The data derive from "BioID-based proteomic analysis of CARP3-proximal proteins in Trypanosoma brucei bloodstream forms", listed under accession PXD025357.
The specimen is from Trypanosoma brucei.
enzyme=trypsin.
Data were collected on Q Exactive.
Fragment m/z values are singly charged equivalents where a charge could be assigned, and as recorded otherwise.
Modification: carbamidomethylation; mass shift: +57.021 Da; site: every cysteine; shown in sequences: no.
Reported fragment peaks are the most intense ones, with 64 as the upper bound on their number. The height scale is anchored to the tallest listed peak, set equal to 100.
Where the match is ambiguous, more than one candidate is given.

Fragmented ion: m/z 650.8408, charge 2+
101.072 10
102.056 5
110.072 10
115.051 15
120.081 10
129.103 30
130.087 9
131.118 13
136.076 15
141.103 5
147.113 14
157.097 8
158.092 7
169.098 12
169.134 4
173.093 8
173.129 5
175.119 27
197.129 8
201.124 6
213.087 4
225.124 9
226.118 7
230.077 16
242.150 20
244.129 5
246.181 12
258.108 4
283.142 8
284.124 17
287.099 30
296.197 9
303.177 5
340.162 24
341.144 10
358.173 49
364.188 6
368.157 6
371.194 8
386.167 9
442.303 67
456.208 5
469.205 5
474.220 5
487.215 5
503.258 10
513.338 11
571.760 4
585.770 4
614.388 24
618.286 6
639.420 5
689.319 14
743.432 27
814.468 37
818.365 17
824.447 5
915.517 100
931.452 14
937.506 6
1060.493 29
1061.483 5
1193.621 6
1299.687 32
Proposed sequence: GGDGVTAETAPVVK
Match probability: 99%
Modifications: none | Elemental formula: C55H93N15O21 | Calculated mass: 1299.6670 Da | Precursor mass error: +0.0 ppm | Matched intensity: 58% | Bond coverage: 11 of 13 | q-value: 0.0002 | Neutral mass: 1299.667 Da | Order taken from the database: P11-V12
Assignments:
m/z 915.517: y9
m/z 442.303: y4
m/z 358.173: a5
m/z 814.468: y8
m/z 129.103: y1-H2O
m/z 287.099: b4
m/z 743.432: y7
m/z 614.388: y6
m/z 230.077: b3
m/z 115.051: b2
m/z 147.113: y1
m/z 169.098: int AP
m/z 246.181: y2
m/z 513.338: y5
m/z 386.167: b5
m/z 130.087: y1-NH3
m/z 296.197: int PVV
m/z 157.097: int GV
m/z 197.129: int PV
m/z 173.093: int TA
m/z 368.157: b5-H2O
m/z 201.124: int VT
m/z 141.103: int AP-CO
m/z 469.205: b6-H2O
m/z 173.129: int VT-CO
m/z 102.056: imm(E)
m/z 487.215: b6
m/z 169.134: int PV-CO